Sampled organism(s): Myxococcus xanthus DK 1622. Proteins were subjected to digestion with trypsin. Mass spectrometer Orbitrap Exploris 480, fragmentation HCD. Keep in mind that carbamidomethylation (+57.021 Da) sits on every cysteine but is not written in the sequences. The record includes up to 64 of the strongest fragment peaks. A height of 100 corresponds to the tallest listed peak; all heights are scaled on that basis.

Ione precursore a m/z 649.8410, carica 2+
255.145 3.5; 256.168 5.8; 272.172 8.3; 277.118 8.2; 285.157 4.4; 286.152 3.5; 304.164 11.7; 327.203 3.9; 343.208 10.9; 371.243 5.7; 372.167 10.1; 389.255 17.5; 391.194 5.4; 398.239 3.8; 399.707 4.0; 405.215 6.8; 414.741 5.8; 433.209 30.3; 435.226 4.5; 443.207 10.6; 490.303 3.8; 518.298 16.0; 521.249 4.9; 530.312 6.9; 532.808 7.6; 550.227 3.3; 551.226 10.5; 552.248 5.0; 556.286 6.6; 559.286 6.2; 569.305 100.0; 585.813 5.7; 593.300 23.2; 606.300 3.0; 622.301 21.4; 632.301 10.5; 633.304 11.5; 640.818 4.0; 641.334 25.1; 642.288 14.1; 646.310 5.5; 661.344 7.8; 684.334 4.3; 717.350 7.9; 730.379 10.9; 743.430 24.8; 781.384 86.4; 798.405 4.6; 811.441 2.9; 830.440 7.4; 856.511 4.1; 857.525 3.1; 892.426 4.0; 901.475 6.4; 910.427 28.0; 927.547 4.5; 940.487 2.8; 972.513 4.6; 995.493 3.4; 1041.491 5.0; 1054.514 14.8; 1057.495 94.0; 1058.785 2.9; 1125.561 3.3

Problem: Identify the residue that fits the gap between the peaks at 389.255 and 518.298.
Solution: The two peaks differ by 129.043; this matches glutamate (E), residue mass 129.043.

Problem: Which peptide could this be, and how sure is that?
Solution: LKFEPDPEAPR [very high, 99%]

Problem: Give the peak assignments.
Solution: 272.172 = y(2), 343.208 = y(3), 569.305 = y(5), 285.157 = y(5)²⁺, 684.334 = y(6), 781.384 = y(7), 391.194 = y(7)²⁺, 910.427 = y(8), 1057.495 = y(9), 593.300 = y(10)²⁺, 389.255 = b(3), 518.298 = b(4), 730.379 = b(6), 255.145 = y(2)-NH3, 371.243 = b(3)-H2O, 405.215 = b(7)-H2O²⁺, 490.303 = a(4), 641.334 = p-NH3²⁺, 277.118 = internal FE
Further peaks fit a co-eluting peptide: LAAAAALAANEQGK, charge 2, m/z 649.86; its peaks: 256.168 = b(3), 327.203 = b(4), 398.239 = b(5), 717.350 = y(7), 830.440 = y(8), 901.475 = y(9), 972.513 = y(10)